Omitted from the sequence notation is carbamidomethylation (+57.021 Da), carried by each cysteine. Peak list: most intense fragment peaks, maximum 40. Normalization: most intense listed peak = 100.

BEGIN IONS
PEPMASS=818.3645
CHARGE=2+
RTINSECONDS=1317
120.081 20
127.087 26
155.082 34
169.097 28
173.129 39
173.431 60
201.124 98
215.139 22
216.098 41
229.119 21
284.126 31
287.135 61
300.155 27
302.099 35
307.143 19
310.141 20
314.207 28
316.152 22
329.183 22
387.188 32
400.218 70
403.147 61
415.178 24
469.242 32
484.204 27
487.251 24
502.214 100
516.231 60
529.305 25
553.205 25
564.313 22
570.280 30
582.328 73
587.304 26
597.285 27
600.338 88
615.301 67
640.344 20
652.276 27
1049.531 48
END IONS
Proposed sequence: GPETTGPNMVVDMCK (prob. 0.65)
Precursor neutral mass: 1634.714 Da
Ion assignments: a2 (127.087), b2 (155.082), b3 (284.126), y2 (307.143), y4 (553.205), y5 (652.276)

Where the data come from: Species sampled: Arabidopsis thaliana. The digest was prepared with trypsin. For these measurements the instrument was Q Exactive and fragmentation was done by HCD.